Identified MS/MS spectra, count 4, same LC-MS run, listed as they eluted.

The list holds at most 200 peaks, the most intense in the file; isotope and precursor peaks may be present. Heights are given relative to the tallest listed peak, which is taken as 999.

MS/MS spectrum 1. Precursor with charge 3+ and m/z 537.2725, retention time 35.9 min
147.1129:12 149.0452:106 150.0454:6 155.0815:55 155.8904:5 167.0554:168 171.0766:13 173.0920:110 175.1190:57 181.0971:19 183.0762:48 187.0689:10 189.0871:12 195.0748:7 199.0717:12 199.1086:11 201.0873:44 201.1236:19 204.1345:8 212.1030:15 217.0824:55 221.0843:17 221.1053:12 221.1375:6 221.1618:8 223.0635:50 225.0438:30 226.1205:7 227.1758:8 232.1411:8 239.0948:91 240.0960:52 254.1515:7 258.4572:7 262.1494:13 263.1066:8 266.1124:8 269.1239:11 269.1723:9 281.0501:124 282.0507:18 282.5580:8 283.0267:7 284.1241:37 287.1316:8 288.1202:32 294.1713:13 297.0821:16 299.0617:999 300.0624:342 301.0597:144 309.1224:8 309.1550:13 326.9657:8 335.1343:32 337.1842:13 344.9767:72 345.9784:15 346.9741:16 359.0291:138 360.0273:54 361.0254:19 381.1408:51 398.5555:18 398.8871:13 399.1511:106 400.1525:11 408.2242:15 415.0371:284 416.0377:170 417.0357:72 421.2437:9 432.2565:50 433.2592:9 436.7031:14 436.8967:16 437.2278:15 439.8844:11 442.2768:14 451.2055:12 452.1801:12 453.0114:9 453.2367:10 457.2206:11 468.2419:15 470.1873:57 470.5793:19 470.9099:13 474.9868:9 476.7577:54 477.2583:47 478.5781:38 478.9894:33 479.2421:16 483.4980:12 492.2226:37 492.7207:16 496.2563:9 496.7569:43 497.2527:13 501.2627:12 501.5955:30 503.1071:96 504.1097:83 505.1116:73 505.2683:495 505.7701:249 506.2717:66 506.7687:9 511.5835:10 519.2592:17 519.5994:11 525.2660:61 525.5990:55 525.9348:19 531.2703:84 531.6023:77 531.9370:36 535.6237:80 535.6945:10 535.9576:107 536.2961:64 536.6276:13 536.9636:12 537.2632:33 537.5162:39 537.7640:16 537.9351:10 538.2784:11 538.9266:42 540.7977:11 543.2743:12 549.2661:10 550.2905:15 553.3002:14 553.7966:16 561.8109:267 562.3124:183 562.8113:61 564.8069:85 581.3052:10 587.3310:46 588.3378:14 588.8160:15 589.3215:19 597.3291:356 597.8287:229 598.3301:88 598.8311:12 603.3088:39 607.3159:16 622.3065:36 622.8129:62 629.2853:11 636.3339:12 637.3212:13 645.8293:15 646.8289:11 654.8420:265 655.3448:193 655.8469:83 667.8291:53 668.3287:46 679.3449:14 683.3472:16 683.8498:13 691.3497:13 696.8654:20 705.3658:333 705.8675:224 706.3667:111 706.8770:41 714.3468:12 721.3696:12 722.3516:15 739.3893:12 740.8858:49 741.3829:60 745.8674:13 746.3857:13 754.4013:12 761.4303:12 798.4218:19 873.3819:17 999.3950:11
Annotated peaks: 175.1190 [y1], 294.1713 [y4++], 408.2242 [y6++], 476.7577 [y7++], 505.2683 [y8++], 561.8109 [y9++], 597.3291 [y10++], 654.8420 [y11++], 436.8967 [y11+++], 705.3658 [y12++], 470.5793 [y12+++], 740.8858 [y13++], 201.0873 [b2], 798.4218 [y6-NH3], 468.2419 [y7-NH3++], 496.7569 [y8-NH3++], 553.3002 [y9-NH3++], 588.8160 [y10-NH3++], 183.0762 [b2-H2O], 284.1241 [b3-H2O], 399.1511 [b4-H2O], 470.1873 [b5-H2O], 173.0920 [a2], 531.2703 [precursor-H2O+++], 288.1202 [internal-ATD], 400.1525 [b4-H2O isotope], 437.2278 [y11+++ isotope], 470.9099 [y12+++ isotope], 477.2583 [y7++ isotope], 505.7701 [y8++ isotope], 506.2717 [y8++ 2nd isotope], 506.7687 [y8++ 3rd isotope], 531.6023 [precursor-H2O+++ isotope], 531.9370 [precursor-H2O+++ 2nd isotope], 553.7966 [y9-NH3++ isotope], 562.3124 [y9++ isotope], 562.8113 [y9++ 2nd isotope], 589.3215 [y10-NH3++ isotope], 597.8287 [y10++ isotope], 598.3301 [y10++ 2nd isotope], 598.8311 [y10++ 3rd isotope], 655.3448 [y11++ isotope], 655.8469 [y11++ 2nd isotope], 705.8675 [y12++ isotope], 706.3667 [y12++ 2nd isotope], 741.3829 [y13++ isotope]
Likeliest peptide: EATDAIGHLDRQQR - 99%

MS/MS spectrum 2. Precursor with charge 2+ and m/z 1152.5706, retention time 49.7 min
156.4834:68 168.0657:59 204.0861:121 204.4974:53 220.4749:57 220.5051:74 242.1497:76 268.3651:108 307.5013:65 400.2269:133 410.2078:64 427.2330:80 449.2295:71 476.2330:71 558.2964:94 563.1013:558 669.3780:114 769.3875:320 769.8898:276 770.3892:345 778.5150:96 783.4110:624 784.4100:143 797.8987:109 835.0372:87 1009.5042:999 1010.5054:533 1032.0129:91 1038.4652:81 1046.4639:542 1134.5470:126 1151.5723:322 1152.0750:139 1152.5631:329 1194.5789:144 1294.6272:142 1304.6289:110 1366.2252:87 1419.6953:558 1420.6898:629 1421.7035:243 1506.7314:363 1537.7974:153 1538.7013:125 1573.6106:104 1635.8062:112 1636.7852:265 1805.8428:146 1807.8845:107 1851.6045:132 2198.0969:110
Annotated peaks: 400.2269 [y3], 558.2964 [y5], 783.4110 [y8], 1009.5042 [y10], 1194.5789 [y12], 1419.6953 [y14], 1506.7314 [y15], 1805.8428 [y18], 242.1497 [b2], 427.2330 [b4], 1294.6272 [b13], 1304.6289 [y13-H2O], 410.2078 [b4-NH3], 1152.0750 [precursor++], 784.4100 [y8 isotope], 1010.5054 [y10 isotope], 1420.6898 [y14 isotope], 1421.7035 [y14 2nd isotope]
Likeliest peptide: LQQGAGLESPQGQPEPGAASPQR at M+1 - 90%

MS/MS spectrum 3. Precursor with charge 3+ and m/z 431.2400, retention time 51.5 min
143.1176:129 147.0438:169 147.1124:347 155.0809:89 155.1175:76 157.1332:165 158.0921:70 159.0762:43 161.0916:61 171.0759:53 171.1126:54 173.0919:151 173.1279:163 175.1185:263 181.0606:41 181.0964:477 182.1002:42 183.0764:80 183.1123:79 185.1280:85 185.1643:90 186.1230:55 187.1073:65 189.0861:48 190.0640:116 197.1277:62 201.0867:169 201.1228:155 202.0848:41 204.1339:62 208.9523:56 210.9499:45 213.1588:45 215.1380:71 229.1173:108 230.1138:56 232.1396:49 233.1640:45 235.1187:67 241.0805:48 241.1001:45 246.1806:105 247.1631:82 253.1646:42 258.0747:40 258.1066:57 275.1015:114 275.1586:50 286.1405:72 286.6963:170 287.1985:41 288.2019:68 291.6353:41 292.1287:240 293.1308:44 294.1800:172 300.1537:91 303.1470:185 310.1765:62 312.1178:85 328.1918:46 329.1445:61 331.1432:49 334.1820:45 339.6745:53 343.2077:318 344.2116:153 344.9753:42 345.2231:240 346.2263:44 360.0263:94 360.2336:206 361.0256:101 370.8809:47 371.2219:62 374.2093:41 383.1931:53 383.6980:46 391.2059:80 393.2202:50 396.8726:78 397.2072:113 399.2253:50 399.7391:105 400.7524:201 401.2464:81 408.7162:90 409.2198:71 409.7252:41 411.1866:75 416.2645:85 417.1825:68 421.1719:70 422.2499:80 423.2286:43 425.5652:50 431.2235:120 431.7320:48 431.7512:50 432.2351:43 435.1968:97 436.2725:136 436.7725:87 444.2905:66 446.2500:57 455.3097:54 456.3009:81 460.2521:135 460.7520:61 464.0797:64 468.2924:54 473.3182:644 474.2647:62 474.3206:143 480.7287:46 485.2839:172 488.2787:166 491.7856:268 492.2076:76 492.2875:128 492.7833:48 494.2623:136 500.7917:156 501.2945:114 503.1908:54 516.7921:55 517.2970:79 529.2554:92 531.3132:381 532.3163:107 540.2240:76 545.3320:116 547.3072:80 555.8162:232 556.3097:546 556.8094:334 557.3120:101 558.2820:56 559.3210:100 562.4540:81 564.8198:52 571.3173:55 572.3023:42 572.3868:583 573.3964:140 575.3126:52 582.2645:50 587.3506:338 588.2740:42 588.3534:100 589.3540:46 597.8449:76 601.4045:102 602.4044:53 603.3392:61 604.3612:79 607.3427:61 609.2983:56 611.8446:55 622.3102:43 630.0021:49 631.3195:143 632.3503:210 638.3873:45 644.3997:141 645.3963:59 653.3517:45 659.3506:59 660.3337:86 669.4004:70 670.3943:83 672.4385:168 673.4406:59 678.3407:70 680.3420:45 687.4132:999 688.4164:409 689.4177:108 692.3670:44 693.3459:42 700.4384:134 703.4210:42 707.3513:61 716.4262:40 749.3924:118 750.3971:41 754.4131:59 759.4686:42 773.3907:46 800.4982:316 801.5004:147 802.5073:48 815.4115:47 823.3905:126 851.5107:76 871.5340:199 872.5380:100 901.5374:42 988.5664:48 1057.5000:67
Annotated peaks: 147.1124 [y1], 204.1339 [y2], 360.2336 [y3], 473.3182 [y4], 572.3868 [y5], 286.6963 [y5++], 687.4132 [y6], 800.4982 [y7], 400.7524 [y7++], 871.5340 [y8], 436.2725 [y8++], 500.7917 [y9++], 564.8198 [y10++], 292.1287 [b2], 421.1719 [b3], 492.2076 [b4], 186.1230 [y2-H2O], 187.1073 [y2-NH3], 343.2077 [y3-NH3], 455.3097 [y4-H2O], 669.4004 [y6-H2O], 491.7856 [y9-H2O++], 555.8162 [y10-H2O++], 556.3097 [y10-NH3++], 275.1015 [b2-NH3], 425.5652 [precursor-NH3+++], 157.1332 [internal-AL-CO], 173.0919 [internal-EA-CO], 183.0764 [internal-EA-H2O], 185.1280 [internal-AL], 185.1643 [internal-VI-CO], 201.0867 [internal-EA], 201.1228 [internal-LD-CO], 213.1588 [internal-VI], 229.1173 [internal-LD], 230.1138 [internal-QE-CO], 258.1066 [internal-QE], 300.1537 [internal-ALD], 329.1445 [internal-QEA], 399.2253 [internal-ALDV], 287.1985 [y5++ isotope], 293.1308 [b2 isotope], 344.2116 [y3-NH3 isotope], 436.7725 [y8++ isotope], 474.3206 [y4 isotope], 492.2875 [y9-H2O++ isotope], 501.2945 [y9++ isotope], 556.8094 [y10-NH3++ isotope], 557.3120 [y10-NH3++ 2nd isotope], 688.4164 [y6 isotope], 689.4177 [y6 2nd isotope], 801.5004 [y7 isotope], 802.5073 [y7 2nd isotope], 872.5380 [y8 isotope]
Likeliest peptide: YQEALDVIRGK - 99%

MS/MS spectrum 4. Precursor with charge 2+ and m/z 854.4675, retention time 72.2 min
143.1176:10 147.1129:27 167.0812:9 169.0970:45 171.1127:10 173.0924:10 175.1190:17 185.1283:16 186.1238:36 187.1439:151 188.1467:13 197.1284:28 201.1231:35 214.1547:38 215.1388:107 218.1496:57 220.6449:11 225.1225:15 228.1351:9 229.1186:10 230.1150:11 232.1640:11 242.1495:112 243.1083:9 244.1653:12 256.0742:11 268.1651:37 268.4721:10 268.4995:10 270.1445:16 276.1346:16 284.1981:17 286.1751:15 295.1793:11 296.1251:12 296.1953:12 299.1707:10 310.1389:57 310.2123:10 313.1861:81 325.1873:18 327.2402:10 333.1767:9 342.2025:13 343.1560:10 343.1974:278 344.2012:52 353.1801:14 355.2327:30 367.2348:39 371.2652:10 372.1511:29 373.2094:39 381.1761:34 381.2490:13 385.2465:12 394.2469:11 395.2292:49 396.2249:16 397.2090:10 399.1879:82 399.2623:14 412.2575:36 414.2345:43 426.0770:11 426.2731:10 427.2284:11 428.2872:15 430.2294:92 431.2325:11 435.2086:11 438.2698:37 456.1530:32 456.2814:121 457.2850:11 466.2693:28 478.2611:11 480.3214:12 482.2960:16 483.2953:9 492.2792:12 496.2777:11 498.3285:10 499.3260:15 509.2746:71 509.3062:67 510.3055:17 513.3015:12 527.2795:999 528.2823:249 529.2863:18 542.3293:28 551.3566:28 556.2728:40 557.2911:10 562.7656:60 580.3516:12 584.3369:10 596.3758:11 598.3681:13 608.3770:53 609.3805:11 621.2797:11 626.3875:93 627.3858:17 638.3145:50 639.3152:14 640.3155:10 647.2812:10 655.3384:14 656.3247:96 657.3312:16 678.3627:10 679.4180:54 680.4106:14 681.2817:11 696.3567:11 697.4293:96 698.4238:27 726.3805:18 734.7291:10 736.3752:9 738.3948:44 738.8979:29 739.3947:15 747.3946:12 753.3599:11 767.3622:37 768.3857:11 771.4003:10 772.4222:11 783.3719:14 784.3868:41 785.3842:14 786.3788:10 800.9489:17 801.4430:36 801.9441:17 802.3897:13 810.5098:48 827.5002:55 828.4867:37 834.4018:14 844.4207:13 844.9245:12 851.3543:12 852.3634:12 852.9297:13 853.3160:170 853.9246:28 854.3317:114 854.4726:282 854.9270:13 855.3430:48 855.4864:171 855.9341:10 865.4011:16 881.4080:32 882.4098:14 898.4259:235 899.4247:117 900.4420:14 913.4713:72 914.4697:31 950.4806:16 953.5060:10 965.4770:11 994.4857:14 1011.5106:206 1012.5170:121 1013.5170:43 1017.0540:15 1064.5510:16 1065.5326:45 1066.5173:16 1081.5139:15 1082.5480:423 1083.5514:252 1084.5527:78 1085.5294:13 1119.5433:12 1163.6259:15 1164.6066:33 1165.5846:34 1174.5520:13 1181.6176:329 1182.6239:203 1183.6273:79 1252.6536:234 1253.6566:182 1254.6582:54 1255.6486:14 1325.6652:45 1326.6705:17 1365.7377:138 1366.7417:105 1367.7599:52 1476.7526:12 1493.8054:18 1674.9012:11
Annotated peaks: 147.1129 [y1], 218.1496 [y2], 333.1767 [y3], 430.2294 [y4], 527.2795 [y5], 656.3247 [y6], 784.3868 [y7], 898.4259 [y8], 1011.5106 [y9], 1082.5480 [y10], 1181.6176 [y11], 1252.6536 [y12], 1365.7377 [y13], 1493.8054 [y14], 747.3946 [y14++], 215.1388 [b2], 343.1974 [b3], 456.2814 [b4], 626.3875 [b6], 697.4293 [b7], 810.5098 [b8], 201.1231 [y2-NH3], 509.2746 [y5-H2O], 638.3145 [y6-H2O], 767.3622 [y7-NH3], 881.4080 [y8-NH3], 994.4857 [y9-NH3], 738.3948 [y14-H2O++], 197.1284 [b2-H2O], 325.1873 [b3-H2O], 438.2698 [b4-H2O], 509.3062 [b5-H2O], 608.3770 [b6-H2O], 679.4180 [b7-H2O], 187.1439 [a2], 428.2872 [a4], 854.4726 [precursor++], 143.1176 [internal-AV-CO], 171.1127 [internal-AV], 185.1283 [internal-LA], 214.1547 [internal-LQ-CO], 228.1351 [internal-IN], 242.1495 [internal-LQ], 243.1083 [internal-NQ], 284.1981 [internal-LAV], 299.1707 [internal-AIN], 310.1389 [internal-PPD], 313.1861 [internal-QLA], 355.2327 [internal-LQL], 372.1511 [internal-NQE], 381.1761 [internal-PPDA], 412.2575 [internal-QLAV], 426.2731 [internal-LQLA], 427.2284 [internal-AINQ], 188.1467 [a2 isotope], 344.2012 [b3 isotope], 431.2325 [y4 isotope], 457.2850 [b4 isotope], 510.3055 [b5-H2O isotope], 528.2823 [y5 isotope], 529.2863 [y5 2nd isotope], 609.3805 [b6-H2O isotope], 627.3858 [b6 isotope], 639.3152 [y6-H2O isotope], 640.3155 [y6-H2O 2nd isotope], 657.3312 [y6 isotope], 738.8979 [y14-H2O++ isotope], 739.3947 [y14-H2O++ 2nd isotope], 785.3842 [y7 isotope], 882.4098 [y8-NH3 isotope], 899.4247 [y8 isotope], 1012.5170 [y9 isotope], 1013.5170 [y9 2nd isotope], 1083.5514 [y10 isotope], 1084.5527 [y10 2nd isotope], 1182.6239 [y11 isotope], 1183.6273 [y11 2nd isotope], 1253.6566 [y12 isotope], 1254.6582 [y12 2nd isotope], 1366.7417 [y13 isotope]
Likeliest peptide: TLQLAVAINQEPPDAK - 99%

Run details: Organism(s): Homo sapiens. Recorded for this sample: strain: NB4; material: cells; medium: RPMI-1640; method: label-free nanoLC-MS/MS, Q Exactive, Top10 HCD. The protease here was trypsin. Fragmentation was carried out by HCD.